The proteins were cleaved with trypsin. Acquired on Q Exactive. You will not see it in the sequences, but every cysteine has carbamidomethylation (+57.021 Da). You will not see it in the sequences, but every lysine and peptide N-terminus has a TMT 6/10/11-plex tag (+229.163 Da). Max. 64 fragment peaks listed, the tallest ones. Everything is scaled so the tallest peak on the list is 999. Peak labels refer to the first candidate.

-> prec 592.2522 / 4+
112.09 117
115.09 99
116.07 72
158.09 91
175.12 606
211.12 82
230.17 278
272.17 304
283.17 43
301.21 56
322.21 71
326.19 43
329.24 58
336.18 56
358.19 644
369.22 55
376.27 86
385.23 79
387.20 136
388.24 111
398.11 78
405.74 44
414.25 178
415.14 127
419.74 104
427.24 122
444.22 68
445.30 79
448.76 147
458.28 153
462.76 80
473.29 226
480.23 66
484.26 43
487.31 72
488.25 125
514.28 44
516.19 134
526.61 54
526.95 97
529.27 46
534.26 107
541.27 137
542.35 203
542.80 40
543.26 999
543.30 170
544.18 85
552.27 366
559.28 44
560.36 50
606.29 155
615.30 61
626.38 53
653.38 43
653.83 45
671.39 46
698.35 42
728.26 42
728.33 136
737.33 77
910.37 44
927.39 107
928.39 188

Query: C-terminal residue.
Arginine, written R.

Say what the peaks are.
175.12 y1; 387.20 y3; 488.25 y4; 358.19 y6++; 480.23 y8++; 301.21 b1; 388.24 b2; 487.31 b3; 322.21 b4++; 158.09 y1-NH3; 698.35 y6-NH3; 626.38 b4-NH3; 385.23 b6-H3PO4++; 444.22 int(DART); 112.09 imm(R-NH3); 230.17 whole tag

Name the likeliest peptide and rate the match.
ASVRGS[Phospho]S[Phospho]EEDEDARTPDR
Reliability: 0.98
Could also be: n/a

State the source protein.
LEM domain-containing protein 2 (LEMD2, Q8NC56), residues 133 to 150.